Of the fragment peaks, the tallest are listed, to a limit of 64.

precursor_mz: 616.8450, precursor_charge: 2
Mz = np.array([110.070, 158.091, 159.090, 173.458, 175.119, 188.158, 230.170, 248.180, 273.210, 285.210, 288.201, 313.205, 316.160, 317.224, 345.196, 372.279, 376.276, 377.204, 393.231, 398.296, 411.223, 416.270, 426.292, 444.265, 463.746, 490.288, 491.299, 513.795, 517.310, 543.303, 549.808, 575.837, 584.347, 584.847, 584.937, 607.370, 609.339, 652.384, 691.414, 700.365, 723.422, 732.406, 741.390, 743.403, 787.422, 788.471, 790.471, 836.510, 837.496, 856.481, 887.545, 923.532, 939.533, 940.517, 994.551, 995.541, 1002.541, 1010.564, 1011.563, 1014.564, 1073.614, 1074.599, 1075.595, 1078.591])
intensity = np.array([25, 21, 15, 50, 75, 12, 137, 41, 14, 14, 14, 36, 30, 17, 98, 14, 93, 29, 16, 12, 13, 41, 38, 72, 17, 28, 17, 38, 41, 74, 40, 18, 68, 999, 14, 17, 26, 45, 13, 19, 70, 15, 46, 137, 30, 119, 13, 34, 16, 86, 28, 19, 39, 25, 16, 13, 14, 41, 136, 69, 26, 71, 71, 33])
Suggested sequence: [TMT6plex]-M[Oxidation]LPEAISAR
Certainty: very likely, 90%
Formula: C50[13C]4H94N13[15N]O16S
Precursor error: -3.5 ppm
Cleavages seen: 5 of 8
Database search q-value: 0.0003
Residues the ladder does not order: P3-E4, I6-A8
Labelled peaks: y1-NH3 at 158.091, y1 at 175.119, whole tag at 230.170, y3-NH3 at 316.160, b1 at 377.204, b2-CH4SO at 426.292, b2 at 490.288, y5 at 517.310, precursor-CH4SO(2+) at 584.847, b4-CH4SO at 652.384, b5-CH4SO at 723.422, y7 at 743.403, b5 at 787.422, b6-CH4SO at 836.510, y8 at 856.481, b7-CH4SO at 923.532

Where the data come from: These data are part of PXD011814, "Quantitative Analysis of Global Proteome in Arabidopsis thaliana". In terms of species, the sample is from Arabidopsis thaliana. The sample was digested using trypsin. Spectra from Q Exactive, fragmentation method HCD.